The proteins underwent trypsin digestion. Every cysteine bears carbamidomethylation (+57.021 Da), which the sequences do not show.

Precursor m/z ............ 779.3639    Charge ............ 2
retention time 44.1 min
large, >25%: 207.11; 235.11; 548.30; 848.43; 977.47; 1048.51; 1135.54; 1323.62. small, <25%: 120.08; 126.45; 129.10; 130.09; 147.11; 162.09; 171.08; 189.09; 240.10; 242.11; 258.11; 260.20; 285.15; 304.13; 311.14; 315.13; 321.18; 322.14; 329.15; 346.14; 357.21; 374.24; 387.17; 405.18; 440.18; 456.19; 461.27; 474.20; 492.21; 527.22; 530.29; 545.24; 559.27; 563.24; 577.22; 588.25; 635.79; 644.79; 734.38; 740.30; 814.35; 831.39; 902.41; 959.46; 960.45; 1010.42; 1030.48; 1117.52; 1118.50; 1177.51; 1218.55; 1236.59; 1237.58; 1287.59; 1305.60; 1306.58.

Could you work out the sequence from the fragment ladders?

Charge 2+ and m/z 779.3639 put the neutral mass of the precursor at 1556.713 Da.

y ladder, starting at 19.018 for water plus a proton, read from the C-terminus:
y1 147.11: +128.09 = K
y2 260.20: +113.09 = L/I
y3 374.24: +114.04 = N
y4 461.27: +87.03 = S
y5 548.30: +87.03 = S
y6 734.38: +186.08 = W
y7 848.43: +114.05 = N
y8 977.47: +129.04 = E
y9 1048.51: +71.04 = A
y10 1135.54: +87.03 = S
y11 1236.59: +101.05 = T
y12 1323.62: +87.03 = S
Taking the last y ion from MH+ leaves 234.10 = possibly A + Y, or F + S, or H + P (order not shown)

For the b series, read from the N-terminus and start from a proton (1.007):
b2 235.11: +234.10 = possibly A + Y, or F + S, or H + P (order not shown)
b3 322.14: +87.03 = S
b? 1010.42: +688.28 = a stretch of undetermined residues

Result: [234.10]STSAENWSSNLK, incomplete where a mass is shown. L is written for L/I.

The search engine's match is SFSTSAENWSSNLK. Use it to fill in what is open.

- SF: calculated 234.100, observed 234.10
Its calculated mass is 1556.711 Da, and the precursor gives 1556.713.

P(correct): 99%
Annotation: y1 (147.11), y2 (260.20), y3 (374.24), y4 (461.27), y5 (548.30), y6 (734.38), y7 (848.43), y8 (977.47), y9 (1048.51), y10 (1135.54), y11 (1236.59), y12 (1323.62), b2 (235.11), b3 (322.14), b9 (1010.42), y1-H2O (129.10), y1-NH3 (130.09), y3-NH3 (357.21), y5-H2O (530.29), y8-H2O (959.46), y8-NH3 (960.45), y10-H2O (1117.52), y10-NH3 (1118.50), y10-H2O²⁺ (559.27), y12-H2O (1305.60), y12-NH3 (1306.58), b3-H2O (304.13), b4-H2O (405.18), b5-H2O (492.21), a2 (207.11), int ST-H2O (171.08), int ST (189.09), int AEN (315.13), imm(F) (120.08)